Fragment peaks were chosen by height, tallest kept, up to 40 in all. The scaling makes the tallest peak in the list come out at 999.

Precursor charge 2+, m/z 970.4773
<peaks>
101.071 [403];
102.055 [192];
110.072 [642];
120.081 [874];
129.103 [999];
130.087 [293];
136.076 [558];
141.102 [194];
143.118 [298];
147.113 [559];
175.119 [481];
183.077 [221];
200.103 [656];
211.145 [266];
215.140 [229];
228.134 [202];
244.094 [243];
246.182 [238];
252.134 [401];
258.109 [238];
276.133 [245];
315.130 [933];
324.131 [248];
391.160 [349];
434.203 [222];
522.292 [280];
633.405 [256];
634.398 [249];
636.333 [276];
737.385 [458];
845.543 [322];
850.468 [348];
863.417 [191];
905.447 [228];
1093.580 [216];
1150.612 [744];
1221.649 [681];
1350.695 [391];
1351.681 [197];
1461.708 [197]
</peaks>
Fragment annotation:
| m/z | ion |
|---|---|
| 147.11 | y1 +K |
| 246.18 | y2 +V |
| 522.29 | y4 +FE |
| 636.33 | y5 +N |
| 737.39 | y6 +T |
| 850.47 | y7 +L |
| 1093.58 | y10 +GSV |
| 1150.61 | y11 +G |
| 1221.65 | y12 +A |
| 1350.70 | y13 +E |
| 200.10 | b2 +AQ |
| 315.13 | b3 +D |
| 129.10 | y1-H2O |
| 130.09 | y1-NH3 |
| 183.08 | b2-NH3 |
| 215.14 | internal-LT |
| 244.09 | internal-QD |
| 258.11 | internal-QE |
| 276.13 | internal-FQ |
| 391.16 | internal-QDF |
| 101.07 | imm. Q |
| 102.06 | imm. E |
| 120.08 | imm. F |
Possible peptides:
1) AQDFQEAGGSVLTNFEVK, high
Mods: none
Explained intensity: 66%
Cleavages seen: 12 of 17
From protein: L-2-hydroxyglutarate dehydrogenase, mitochondrial (L2HGDH, Q9H9P8)
Location: 203-220
Neutral mass: 1938.940 Da
Order taken from the database: A1-Q2, F4-Q5, G9-V11, F15-E16

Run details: Sample from Homo sapiens. Sample details: material: liver tissue; method: LC-MS/MS, Q Exactive HF. Peptides were fragmented with HCD.